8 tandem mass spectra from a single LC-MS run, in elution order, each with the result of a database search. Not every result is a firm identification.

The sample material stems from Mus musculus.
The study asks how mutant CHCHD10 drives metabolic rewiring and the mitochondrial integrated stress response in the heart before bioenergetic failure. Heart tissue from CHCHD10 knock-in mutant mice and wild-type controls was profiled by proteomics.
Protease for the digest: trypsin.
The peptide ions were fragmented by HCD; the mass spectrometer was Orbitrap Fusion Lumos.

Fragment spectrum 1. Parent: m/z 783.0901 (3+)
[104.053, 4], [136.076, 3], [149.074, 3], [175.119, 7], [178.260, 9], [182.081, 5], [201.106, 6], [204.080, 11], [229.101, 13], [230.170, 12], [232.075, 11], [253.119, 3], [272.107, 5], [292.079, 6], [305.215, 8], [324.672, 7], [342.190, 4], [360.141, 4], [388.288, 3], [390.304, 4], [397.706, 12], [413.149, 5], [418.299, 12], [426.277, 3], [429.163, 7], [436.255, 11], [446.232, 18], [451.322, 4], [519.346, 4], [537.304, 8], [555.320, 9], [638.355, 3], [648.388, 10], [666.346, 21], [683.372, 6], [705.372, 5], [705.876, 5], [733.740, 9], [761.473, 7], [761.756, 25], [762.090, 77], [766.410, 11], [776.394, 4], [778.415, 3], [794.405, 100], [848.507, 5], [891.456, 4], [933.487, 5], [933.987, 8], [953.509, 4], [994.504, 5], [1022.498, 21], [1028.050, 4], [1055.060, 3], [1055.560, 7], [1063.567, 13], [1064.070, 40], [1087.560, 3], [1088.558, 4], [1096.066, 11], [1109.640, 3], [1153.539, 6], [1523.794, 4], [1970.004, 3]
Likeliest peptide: (+304.21)-LTELSM(+15.99)QDEELMK(+304.21)R (strong)
Theoretical neutral mass: 2346.2420 Da
Species: Mus musculus
Assigned peaks:
[104.053, 4] immonium M, [136.076, 3] n/a, [149.074, 3] n/a, [175.119, 7] y1, [178.260, 9] n/a, [182.081, 5] n/a, [201.106, 6] n/a, [204.080, 11] n/a, [229.101, 13] n/a, [230.170, 12] n/a, [232.075, 11] n/a, [253.119, 3] n/a, [272.107, 5] n/a, [292.079, 6] n/a, [305.215, 8] whole tag, [324.672, 7] n/a, [342.190, 4] n/a, [360.141, 4] n/a, [388.288, 3] n/a, [390.304, 4] a1, [397.706, 12] n/a, [413.149, 5] n/a, [418.299, 12] b1, [426.277, 3] y4^2+, [429.163, 7] n/a, [436.255, 11] n/a, [446.232, 18] n/a, [451.322, 4] n/a, [519.346, 4] b2, [537.304, 8] n/a, [555.320, 9] y6^2+, [638.355, 3] n/a, [648.388, 10] b3, [666.346, 21] n/a, [683.372, 6] n/a, [705.372, 5] n/a, [705.876, 5] n/a, [733.740, 9] n/a, [761.473, 7] b4, [761.756, 25] precursor-CH4SO^3+, [762.090, 77] n/a, [766.410, 11] n/a, [776.394, 4] n/a, [778.415, 3] n/a, [794.405, 100] n/a, [848.507, 5] b5, [891.456, 4] n/a, [933.487, 5] n/a, [933.987, 8] n/a, [953.509, 4] n/a, [994.504, 5] n/a, [1022.498, 21] n/a, [1028.050, 4] n/a, [1055.060, 3] n/a, [1055.560, 7] n/a, [1063.567, 13] n/a, [1064.070, 40] n/a, [1087.560, 3] n/a, [1088.558, 4] n/a, [1096.066, 11] n/a, [1109.640, 3] y6, [1153.539, 6] n/a, [1523.794, 4] n/a, [1970.004, 3] n/a

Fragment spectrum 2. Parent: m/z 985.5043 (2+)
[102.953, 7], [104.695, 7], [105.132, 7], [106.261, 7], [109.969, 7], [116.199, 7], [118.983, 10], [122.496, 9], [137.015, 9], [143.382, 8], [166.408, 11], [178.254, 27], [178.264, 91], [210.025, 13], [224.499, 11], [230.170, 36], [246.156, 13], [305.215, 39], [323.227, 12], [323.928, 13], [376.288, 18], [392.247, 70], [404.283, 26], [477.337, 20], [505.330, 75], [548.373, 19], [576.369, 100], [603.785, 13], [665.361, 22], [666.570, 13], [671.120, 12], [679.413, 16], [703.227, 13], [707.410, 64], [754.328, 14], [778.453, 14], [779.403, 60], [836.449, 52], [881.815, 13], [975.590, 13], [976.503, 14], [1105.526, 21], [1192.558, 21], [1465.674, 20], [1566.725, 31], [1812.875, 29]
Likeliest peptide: (+304.21)-VTC(+57.02)ISPNDVSFAEAR (very strong)
Theoretical neutral mass: 1968.9900 Da
Species: Mus musculus
Assigned peaks:
[102.953, 7] n/a, [104.695, 7] n/a, [105.132, 7] n/a, [106.261, 7] n/a, [109.969, 7] n/a, [116.199, 7] n/a, [118.983, 10] n/a, [122.496, 9] n/a, [137.015, 9] n/a, [143.382, 8] n/a, [166.408, 11] n/a, [178.254, 27] n/a, [178.264, 91] n/a, [210.025, 13] n/a, [224.499, 11] n/a, [230.170, 36] n/a, [246.156, 13] y2, [305.215, 39] whole tag, [323.227, 12] n/a, [323.928, 13] n/a, [376.288, 18] a1, [392.247, 70] n/a, [404.283, 26] b1, [477.337, 20] a2, [505.330, 75] b2, [548.373, 19] n/a, [576.369, 100] n/a, [603.785, 13] n/a, [665.361, 22] b3, [666.570, 13] n/a, [671.120, 12] n/a, [679.413, 16] n/a, [703.227, 13] n/a, [707.410, 64] n/a, [754.328, 14] n/a, [778.453, 14] b4, [779.403, 60] y7, [836.449, 52] n/a, [881.815, 13] n/a, [975.590, 13] n/a, [976.503, 14] precursor-H2O^2+, [1105.526, 21] y10, [1192.558, 21] y11, [1465.674, 20] y13, [1566.725, 31] y14, [1812.875, 29] n/a

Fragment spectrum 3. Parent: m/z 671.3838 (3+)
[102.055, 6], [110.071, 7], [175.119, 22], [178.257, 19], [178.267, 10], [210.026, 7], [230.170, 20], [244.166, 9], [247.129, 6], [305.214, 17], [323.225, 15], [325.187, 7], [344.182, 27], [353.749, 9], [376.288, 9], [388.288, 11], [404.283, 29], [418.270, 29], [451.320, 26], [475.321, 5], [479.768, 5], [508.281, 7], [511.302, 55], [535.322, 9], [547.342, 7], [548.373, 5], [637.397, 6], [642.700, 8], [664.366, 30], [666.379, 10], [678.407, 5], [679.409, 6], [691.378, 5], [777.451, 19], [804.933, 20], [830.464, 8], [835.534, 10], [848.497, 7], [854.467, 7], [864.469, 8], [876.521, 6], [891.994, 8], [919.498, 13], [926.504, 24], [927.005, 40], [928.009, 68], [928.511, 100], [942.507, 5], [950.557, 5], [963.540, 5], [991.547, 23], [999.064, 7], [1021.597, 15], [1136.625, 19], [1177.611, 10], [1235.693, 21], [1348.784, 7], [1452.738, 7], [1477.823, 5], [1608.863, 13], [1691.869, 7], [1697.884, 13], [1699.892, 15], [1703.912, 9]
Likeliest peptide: (+304.21)-VMEIVDADEK(+304.21)VR (very strong)
Theoretical neutral mass: 2011.1269 Da
Assigned peaks:
[102.055, 6] immonium E, [110.071, 7] n/a, [175.119, 22] y1, [178.257, 19] n/a, [178.267, 10] n/a, [210.026, 7] n/a, [230.170, 20] n/a, [244.166, 9] n/a, [247.129, 6] n/a, [305.214, 17] whole tag, [323.225, 15] n/a, [325.187, 7] n/a, [344.182, 27] n/a, [353.749, 9] y3^2+, [376.288, 9] a1, [388.288, 11] n/a, [404.283, 29] b1, [418.270, 29] y4^2+, [451.320, 26] n/a, [475.321, 5] n/a, [479.768, 5] n/a, [508.281, 7] n/a, [511.302, 55] y6^2+, [535.322, 9] b2, [547.342, 7] n/a, [548.373, 5] n/a, [637.397, 6] n/a, [642.700, 8] n/a, [664.366, 30] b3, [666.379, 10] y9-NH3^2+, [678.407, 5] n/a, [679.409, 6] n/a, [691.378, 5] n/a, [777.451, 19] b4, [804.933, 20] y11^2+, [830.464, 8] n/a, [835.534, 10] y4, [848.497, 7] n/a, [854.467, 7] n/a, [864.469, 8] n/a, [876.521, 6] b5, [891.994, 8] n/a, [919.498, 13] n/a, [926.504, 24] n/a, [927.005, 40] n/a, [928.009, 68] n/a, [928.511, 100] n/a, [942.507, 5] n/a, [950.557, 5] y5, [963.540, 5] n/a, [991.547, 23] b6, [999.064, 7] n/a, [1021.597, 15] y6, [1136.625, 19] y7, [1177.611, 10] b8, [1235.693, 21] y8, [1348.784, 7] y9, [1452.738, 7] n/a, [1477.823, 5] y10, [1608.863, 13] y11, [1691.869, 7] n/a, [1697.884, 13] n/a, [1699.892, 15] n/a, [1703.912, 9] n/a

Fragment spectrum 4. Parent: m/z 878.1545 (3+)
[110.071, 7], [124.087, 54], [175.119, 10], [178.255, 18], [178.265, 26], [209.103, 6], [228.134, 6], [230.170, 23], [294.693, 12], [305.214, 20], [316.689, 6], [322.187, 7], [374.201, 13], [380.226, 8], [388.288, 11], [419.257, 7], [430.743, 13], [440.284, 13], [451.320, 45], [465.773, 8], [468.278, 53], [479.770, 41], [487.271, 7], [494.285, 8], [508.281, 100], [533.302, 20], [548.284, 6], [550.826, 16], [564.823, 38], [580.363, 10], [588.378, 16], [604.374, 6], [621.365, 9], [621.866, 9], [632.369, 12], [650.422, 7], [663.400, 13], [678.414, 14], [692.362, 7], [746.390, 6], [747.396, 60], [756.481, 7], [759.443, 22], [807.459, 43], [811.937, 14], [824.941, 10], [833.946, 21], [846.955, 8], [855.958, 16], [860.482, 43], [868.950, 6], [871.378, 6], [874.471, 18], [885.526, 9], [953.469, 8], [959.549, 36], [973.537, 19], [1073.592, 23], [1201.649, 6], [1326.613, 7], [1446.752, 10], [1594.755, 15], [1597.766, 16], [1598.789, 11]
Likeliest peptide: (+304.21)-NNVDLVNIGSTDIVDGNHK(+304.21) (strong)
Theoretical neutral mass: 2631.4113 Da
Species: Mus musculus
Assigned peaks:
[110.071, 7] immonium H, [124.087, 54] n/a, [175.119, 10] n/a, [178.255, 18] n/a, [178.265, 26] n/a, [209.103, 6] n/a, [228.134, 6] n/a, [230.170, 23] n/a, [294.693, 12] y2^2+, [305.214, 20] whole tag, [316.689, 6] n/a, [322.187, 7] n/a, [374.201, 13] n/a, [380.226, 8] y4^2+, [388.288, 11] n/a, [419.257, 7] b1, [430.743, 13] n/a, [440.284, 13] int LVNI, [451.320, 45] y1, [465.773, 8] n/a, [468.278, 53] n/a, [479.770, 41] n/a, [487.271, 7] y6^2+, [494.285, 8] n/a, [508.281, 100] n/a, [533.302, 20] b2, [548.284, 6] n/a, [550.826, 16] n/a, [564.823, 38] n/a, [580.363, 10] n/a, [588.378, 16] y2, [604.374, 6] a3, [621.365, 9] n/a, [621.866, 9] n/a, [632.369, 12] b3, [650.422, 7] n/a, [663.400, 13] n/a, [678.414, 14] n/a, [692.362, 7] n/a, [746.390, 6] n/a, [747.396, 60] b4, [756.481, 7] n/a, [759.443, 22] y4, [807.459, 43] n/a, [811.937, 14] n/a, [824.941, 10] n/a, [833.946, 21] n/a, [846.955, 8] n/a, [855.958, 16] n/a, [860.482, 43] b5, [868.950, 6] n/a, [871.378, 6] n/a, [874.471, 18] y5, [885.526, 9] n/a, [953.469, 8] n/a, [959.549, 36] b6, [973.537, 19] y6, [1073.592, 23] b7, [1201.649, 6] y8, [1326.613, 7] n/a, [1446.752, 10] y11, [1594.755, 15] n/a, [1597.766, 16] n/a, [1598.789, 11] n/a

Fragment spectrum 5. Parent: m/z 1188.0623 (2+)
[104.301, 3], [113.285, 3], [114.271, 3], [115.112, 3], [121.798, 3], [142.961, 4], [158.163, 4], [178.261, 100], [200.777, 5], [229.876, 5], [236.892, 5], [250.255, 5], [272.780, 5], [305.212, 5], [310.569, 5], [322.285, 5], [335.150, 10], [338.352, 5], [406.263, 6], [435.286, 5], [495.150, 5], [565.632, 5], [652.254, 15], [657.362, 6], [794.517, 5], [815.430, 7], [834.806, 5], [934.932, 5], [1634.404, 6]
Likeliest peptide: (+304.21)-THNSALEYNIFEGMEC(+57.02)R (strong)
Theoretical neutral mass: 2374.1007 Da
Species: Mus musculus
Assigned peaks:
[104.301, 3] n/a, [113.285, 3] n/a, [114.271, 3] n/a, [115.112, 3] n/a, [121.798, 3] n/a, [142.961, 4] n/a, [158.163, 4] n/a, [178.261, 100] n/a, [200.777, 5] n/a, [229.876, 5] n/a, [236.892, 5] n/a, [250.255, 5] n/a, [272.780, 5] n/a, [305.212, 5] whole tag, [310.569, 5] n/a, [322.285, 5] n/a, [335.150, 10] y2, [338.352, 5] n/a, [406.263, 6] b1, [435.286, 5] n/a, [495.150, 5] n/a, [565.632, 5] n/a, [652.254, 15] y5, [657.362, 6] b3, [794.517, 5] n/a, [815.430, 7] b5, [834.806, 5] n/a, [934.932, 5] n/a, [1634.404, 6] n/a

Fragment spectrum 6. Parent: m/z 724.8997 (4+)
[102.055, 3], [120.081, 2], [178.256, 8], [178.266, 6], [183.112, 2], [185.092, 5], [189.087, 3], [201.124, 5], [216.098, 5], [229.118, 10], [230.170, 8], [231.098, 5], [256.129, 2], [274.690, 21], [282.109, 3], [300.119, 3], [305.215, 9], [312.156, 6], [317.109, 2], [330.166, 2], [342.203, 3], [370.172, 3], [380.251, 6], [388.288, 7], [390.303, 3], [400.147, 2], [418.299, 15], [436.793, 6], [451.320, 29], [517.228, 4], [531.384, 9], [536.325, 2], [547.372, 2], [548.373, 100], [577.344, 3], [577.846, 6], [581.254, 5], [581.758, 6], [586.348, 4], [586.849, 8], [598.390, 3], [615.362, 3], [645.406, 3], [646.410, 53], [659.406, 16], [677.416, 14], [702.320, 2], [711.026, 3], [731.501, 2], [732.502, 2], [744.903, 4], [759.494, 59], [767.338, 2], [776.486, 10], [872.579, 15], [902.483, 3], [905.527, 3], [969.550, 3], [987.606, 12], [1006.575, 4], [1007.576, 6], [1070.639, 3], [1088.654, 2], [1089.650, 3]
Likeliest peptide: (+304.21)-IIDIIDTTGSGDVNTATEVEPK(+304.21) (very strong)
Theoretical neutral mass: 2895.5574 Da
Assigned peaks:
[102.055, 3] immonium E, [120.081, 2] n/a, [178.256, 8] n/a, [178.266, 6] n/a, [183.112, 2] n/a, [185.092, 5] n/a, [189.087, 3] n/a, [201.124, 5] int ID-CO, [216.098, 5] int NT, [229.118, 10] int ID, [230.170, 8] n/a, [231.098, 5] int TE, [256.129, 2] n/a, [274.690, 21] y2^2+, [282.109, 3] n/a, [300.119, 3] n/a, [305.215, 9] whole tag, [312.156, 6] int IDT-H2O, [317.109, 2] int GSGD, [330.166, 2] int IDT, [342.203, 3] int IDI, [370.172, 3] n/a, [380.251, 6] n/a, [388.288, 7] n/a, [390.303, 3] a1, [400.147, 2] n/a, [418.299, 15] b1, [436.793, 6] n/a, [451.320, 29] y1, [517.228, 4] n/a, [531.384, 9] b2, [536.325, 2] n/a, [547.372, 2] n/a, [548.373, 100] y2, [577.344, 3] n/a, [577.846, 6] n/a, [581.254, 5] n/a, [581.758, 6] n/a, [586.348, 4] n/a, [586.849, 8] n/a, [598.390, 3] n/a, [615.362, 3] n/a, [645.406, 3] n/a, [646.410, 53] b3, [659.406, 16] y3-H2O, [677.416, 14] y3, [702.320, 2] n/a, [711.026, 3] n/a, [731.501, 2] a4, [732.502, 2] n/a, [744.903, 4] y11-H2O^2+, [759.494, 59] b4, [767.338, 2] n/a, [776.486, 10] y4, [872.579, 15] b5, [902.483, 3] n/a, [905.527, 3] y5, [969.550, 3] n/a, [987.606, 12] b6, [1006.575, 4] y6, [1007.576, 6] n/a, [1070.639, 3] b7-H2O, [1088.654, 2] b7, [1089.650, 3] b7 M+1

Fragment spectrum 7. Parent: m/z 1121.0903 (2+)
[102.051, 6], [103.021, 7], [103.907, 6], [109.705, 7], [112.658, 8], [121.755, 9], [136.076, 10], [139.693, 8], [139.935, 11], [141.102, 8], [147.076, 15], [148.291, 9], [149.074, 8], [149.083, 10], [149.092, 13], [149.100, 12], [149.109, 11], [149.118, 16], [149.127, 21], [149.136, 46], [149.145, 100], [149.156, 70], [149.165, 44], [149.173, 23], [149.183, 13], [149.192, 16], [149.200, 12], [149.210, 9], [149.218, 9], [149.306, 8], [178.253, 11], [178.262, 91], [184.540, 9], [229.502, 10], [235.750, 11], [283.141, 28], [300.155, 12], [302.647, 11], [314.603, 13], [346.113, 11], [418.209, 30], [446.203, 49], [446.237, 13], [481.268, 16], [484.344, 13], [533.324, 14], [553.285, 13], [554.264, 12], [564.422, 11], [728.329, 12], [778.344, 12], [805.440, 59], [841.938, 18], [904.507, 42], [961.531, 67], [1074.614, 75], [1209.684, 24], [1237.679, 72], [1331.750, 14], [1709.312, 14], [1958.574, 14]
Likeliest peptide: (+304.21)-LDSGQVGLYPANYVEAIQ (strong)
Theoretical neutral mass: 2240.1650 Da
Species: Mus musculus
Assigned peaks:
[102.051, 6] n/a, [103.021, 7] n/a, [103.907, 6] n/a, [109.705, 7] n/a, [112.658, 8] n/a, [121.755, 9] n/a, [136.076, 10] immonium Y, [139.693, 8] n/a, [139.935, 11] n/a, [141.102, 8] n/a, [147.076, 15] y1, [148.291, 9] n/a, [149.074, 8] n/a, [149.083, 10] n/a, [149.092, 13] n/a, [149.100, 12] n/a, [149.109, 11] n/a, [149.118, 16] n/a, [149.127, 21] n/a, [149.136, 46] n/a, [149.145, 100] n/a, [149.156, 70] n/a, [149.165, 44] n/a, [149.173, 23] n/a, [149.183, 13] n/a, [149.192, 16] n/a, [149.200, 12] n/a, [149.210, 9] n/a, [149.218, 9] n/a, [149.306, 8] n/a, [178.253, 11] n/a, [178.262, 91] n/a, [184.540, 9] n/a, [229.502, 10] n/a, [235.750, 11] n/a, [283.141, 28] int PAN, [300.155, 12] int VEA, [302.647, 11] n/a, [314.603, 13] n/a, [346.113, 11] n/a, [418.209, 30] n/a, [446.203, 49] int YPAN, [446.237, 13] n/a, [481.268, 16] n/a, [484.344, 13] n/a, [533.324, 14] b2, [553.285, 13] n/a, [554.264, 12] n/a, [564.422, 11] n/a, [728.329, 12] n/a, [778.344, 12] n/a, [805.440, 59] b5, [841.938, 18] n/a, [904.507, 42] b6, [961.531, 67] b7, [1074.614, 75] b8, [1209.684, 24] a9, [1237.679, 72] b9, [1331.750, 14] n/a, [1709.312, 14] n/a, [1958.574, 14] n/a

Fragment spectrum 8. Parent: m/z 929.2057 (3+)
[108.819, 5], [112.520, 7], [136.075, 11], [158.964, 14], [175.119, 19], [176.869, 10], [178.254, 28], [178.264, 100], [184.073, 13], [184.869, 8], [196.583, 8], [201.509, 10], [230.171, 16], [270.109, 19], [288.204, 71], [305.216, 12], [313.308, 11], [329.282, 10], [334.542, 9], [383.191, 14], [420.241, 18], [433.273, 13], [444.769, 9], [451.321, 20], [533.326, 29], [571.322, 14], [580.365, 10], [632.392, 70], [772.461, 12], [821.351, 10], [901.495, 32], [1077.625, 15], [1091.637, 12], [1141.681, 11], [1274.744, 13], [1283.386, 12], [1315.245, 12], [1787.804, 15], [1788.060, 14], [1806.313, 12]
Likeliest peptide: (+304.21)-DIVPGDIVEVAVGDK(+304.21)VPADIR (weak); (+304.21)-DIVPGDIVEVAVGDK(+304.21)VPADLR (weak)
The I/L forms fit the peaks equally well.
Assigned peaks for the leading candidate:
[108.819, 5] n/a, [112.520, 7] n/a, [136.075, 11] n/a, [158.964, 14] n/a, [175.119, 19] y1, [176.869, 10] n/a, [178.254, 28] n/a, [178.264, 100] n/a, [184.073, 13] n/a, [184.869, 8] n/a, [196.583, 8] n/a, [201.509, 10] n/a, [230.171, 16] n/a, [270.109, 19] int PGD, [288.204, 71] y2, [305.216, 12] whole tag, [313.308, 11] n/a, [329.282, 10] n/a, [334.542, 9] n/a, [383.191, 14] int PGDI, [420.241, 18] b1, [433.273, 13] n/a, [444.769, 9] n/a, [451.321, 20] n/a, [533.326, 29] b2, [571.322, 14] y5, [580.365, 10] n/a, [632.392, 70] b3, [772.461, 12] y12^2+, [821.351, 10] n/a, [901.495, 32] b6, [1077.625, 15] n/a, [1091.637, 12] n/a, [1141.681, 11] n/a, [1274.744, 13] y9, [1283.386, 12] n/a, [1315.245, 12] n/a, [1787.804, 15] n/a, [1788.060, 14] n/a, [1806.313, 12] n/a